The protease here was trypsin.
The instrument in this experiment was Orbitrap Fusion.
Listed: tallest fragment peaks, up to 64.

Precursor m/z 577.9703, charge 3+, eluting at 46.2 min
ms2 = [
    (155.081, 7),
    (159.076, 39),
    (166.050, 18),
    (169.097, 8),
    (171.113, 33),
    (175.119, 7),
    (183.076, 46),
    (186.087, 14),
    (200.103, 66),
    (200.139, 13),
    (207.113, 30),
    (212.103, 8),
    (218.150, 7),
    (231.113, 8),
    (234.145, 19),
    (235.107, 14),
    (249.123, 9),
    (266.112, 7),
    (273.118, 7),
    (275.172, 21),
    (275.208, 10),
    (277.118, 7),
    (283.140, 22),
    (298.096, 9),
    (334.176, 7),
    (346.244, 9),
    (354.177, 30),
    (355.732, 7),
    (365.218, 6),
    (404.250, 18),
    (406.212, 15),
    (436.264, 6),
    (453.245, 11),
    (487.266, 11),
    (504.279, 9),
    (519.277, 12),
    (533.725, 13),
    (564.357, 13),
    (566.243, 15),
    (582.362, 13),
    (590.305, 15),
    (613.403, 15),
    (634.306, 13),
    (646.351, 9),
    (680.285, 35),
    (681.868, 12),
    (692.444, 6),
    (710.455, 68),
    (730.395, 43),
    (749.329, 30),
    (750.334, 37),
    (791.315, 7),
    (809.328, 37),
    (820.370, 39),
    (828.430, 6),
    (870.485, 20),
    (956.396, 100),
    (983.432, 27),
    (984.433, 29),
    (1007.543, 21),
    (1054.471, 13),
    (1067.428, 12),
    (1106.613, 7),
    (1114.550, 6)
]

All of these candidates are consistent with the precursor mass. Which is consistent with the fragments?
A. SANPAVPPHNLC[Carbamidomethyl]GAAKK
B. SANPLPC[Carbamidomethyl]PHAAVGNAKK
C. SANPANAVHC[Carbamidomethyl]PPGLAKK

The answer is C. Matched b and y ions by option: 7 for A, 6 for B and 14 for C.

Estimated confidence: 99%
Identified fragments: {"b2": 159.076, "b3": 273.118, "y2": 275.208, "internal ANP": 283.140, "y3": 346.244, "internal ANPA": 354.177, "y7^2": 355.732, "internal PPGL": 365.218, "internal PANAV": 453.245, "y14^3": 487.266, "y9^2": 504.279, "internal PANAVH": 590.305, "y6": 613.403, "y12^2": 646.351, "y13^2": 681.868, "y7": 710.455, "y14^2": 730.395, "y8": 870.485, "y9": 1007.543, "y10": 1106.613}
Probable co-eluting peptide: AQFENC[Carbamidomethyl]MGAK, 2+, precursor 578.25. Ions: b2 200.103, y2 218.150, y3 275.172, y4 406.212, y5 566.243, y6 680.285, y7 809.328, y8 956.396